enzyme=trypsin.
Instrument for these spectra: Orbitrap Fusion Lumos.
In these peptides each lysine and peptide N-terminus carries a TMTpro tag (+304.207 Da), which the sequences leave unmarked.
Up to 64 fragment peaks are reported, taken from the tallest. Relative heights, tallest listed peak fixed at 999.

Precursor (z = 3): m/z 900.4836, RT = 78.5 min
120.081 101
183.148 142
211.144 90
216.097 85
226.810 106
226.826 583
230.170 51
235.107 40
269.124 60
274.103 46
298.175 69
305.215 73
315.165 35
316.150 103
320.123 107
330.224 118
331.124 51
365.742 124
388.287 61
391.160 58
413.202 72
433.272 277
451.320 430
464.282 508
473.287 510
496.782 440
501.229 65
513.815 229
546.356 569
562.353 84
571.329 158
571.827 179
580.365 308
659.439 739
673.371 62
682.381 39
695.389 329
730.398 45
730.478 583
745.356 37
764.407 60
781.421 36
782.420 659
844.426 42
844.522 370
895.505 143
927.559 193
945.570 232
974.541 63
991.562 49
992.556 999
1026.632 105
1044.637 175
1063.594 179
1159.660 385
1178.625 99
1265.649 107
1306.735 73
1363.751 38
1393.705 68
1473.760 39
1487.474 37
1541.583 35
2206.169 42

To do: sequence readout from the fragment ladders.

Precursor: m/z 900.4836; charge: 3+; neutral mass: 2698.429 Da.

In the y series, reading runs from the C-terminus and begins at water plus a proton (19.018):
y1 451.320: +432.302 = K(+304.21)
y2 580.365: +129.045 = E
y3 695.389: +115.024 = D
y4 782.420: +87.031 = S
y5 895.505: +113.085 = L/I
y6 992.556: +97.051 = P
y7 1063.594: +71.038 = A
y8 1178.625: +115.031 = D
y9 1265.649: +87.024 = S
y? 1393.705: +128.056 = a gap that may be Q, or A + G (this step gives no order)
What is left from the last y ion to MH+: 1305.73 = a stretch that the mass alone does not identify

b-ion ladder, read starting at the N-terminus, from a single proton (1.007):
b1 433.272: +432.265 = Q with the terminal +304.21
b2 546.356: +113.084 = L/I
b3 659.439: +113.083 = L/I
b4 730.478: +71.039 = A
b5 844.522: +114.044 = N
b6 945.570: +101.048 = T
b7 1044.637: +99.067 = V
b8 1159.660: +115.023 = D
b9 1306.735: +147.075 = F
b10 1363.751: +57.016 = G

Between the cleavages of b 1363.751 and y 1265.649, by the precursor mass: 71.04 = A

We match the spectrum to QIIANTVDFGASDAPLSDEK, calculated mass 2698.431 Da. The steps do not tell L from I, so the letters chosen there are not shown by the ladders.

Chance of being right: 99%
Peaks accounted for: 451.320 y1; 580.365 y2; 695.389 y3; 782.420 y4; 895.505 y5; 992.556 y6; 496.782 y6++; 1063.594 y7; 1178.625 y8; 1265.649 y9; 1393.705 y11; 433.272 b1; 546.356 b2; 659.439 b3; 730.478 b4; 844.522 b5; 945.570 b6; 1044.637 b7; 1159.660 b8; 1306.735 b9; 1363.751 b10; 562.353 y2-H2O; 764.407 y4-H2O; 974.541 y6-H2O; 927.559 b6-H2O; 1026.632 b7-H2O; 183.148 internal-PL-CO; 211.144 internal-PL; 216.097 internal-NT; 274.103 internal-ASD; 298.175 internal-PLS; 315.165 internal-NTV; 316.150 internal-TVD; 320.123 internal-DFG; 331.124 internal-GASD; 391.160 internal-DFGA; 413.202 internal-PLSD; 120.081 imm F; 305.215 whole tag